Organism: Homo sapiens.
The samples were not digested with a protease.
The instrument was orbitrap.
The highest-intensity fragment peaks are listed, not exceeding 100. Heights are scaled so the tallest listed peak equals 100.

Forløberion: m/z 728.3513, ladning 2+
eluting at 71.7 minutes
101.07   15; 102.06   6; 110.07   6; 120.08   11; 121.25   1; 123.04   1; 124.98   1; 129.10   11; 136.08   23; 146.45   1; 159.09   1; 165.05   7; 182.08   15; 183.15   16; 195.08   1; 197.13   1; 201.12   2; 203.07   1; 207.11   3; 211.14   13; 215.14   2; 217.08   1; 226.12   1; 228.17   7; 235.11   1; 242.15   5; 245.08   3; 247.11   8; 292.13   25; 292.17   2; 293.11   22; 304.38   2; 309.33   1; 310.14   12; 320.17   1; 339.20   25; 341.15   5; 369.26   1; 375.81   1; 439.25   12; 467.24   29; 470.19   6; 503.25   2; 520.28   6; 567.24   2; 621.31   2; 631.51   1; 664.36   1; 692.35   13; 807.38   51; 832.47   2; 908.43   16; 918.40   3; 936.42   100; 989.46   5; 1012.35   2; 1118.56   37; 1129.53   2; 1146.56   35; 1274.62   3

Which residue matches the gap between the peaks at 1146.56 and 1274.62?
Between the peaks lies a gap of 128.06, matching glutamine (Q), for which the residue mass is 128.06.

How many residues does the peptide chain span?
Its length is 12 residues.

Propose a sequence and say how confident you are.
1) RYFPGADEPLQY [99%]

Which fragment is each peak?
[(182.08, "y1"), (310.14, "y2"), (520.28, "y4"), (989.46, "y9"), (320.17, "b2"), (467.24, "b3"), (621.31, "b5"), (692.35, "b6"), (807.38, "b7"), (936.42, "b8"), (1146.56, "b10"), (1274.62, "b11"), (292.13, "y2-H2O"), (293.11, "y2-NH3"), (503.25, "y4-NH3"), (918.40, "b8-H2O"), (1129.53, "b10-NH3"), (439.25, "a3"), (664.36, "a6"), (908.43, "a8"), (1118.56, "a10"), (183.15, "internal-PL-CO"), (211.14, "internal-PL"), (217.08, "internal-DE-CO"), (226.12, "internal-PGA"), (242.15, "internal-LQ"), (245.08, "internal-DE"), (339.20, "internal-PLQ"), (341.15, "internal-PGAD"), (470.19, "internal-PGADE"), (567.24, "internal-PGADEP"), (101.07, "Q immonium"), (102.06, "E immonium"), (120.08, "F immonium"), (136.08, "Y immonium")]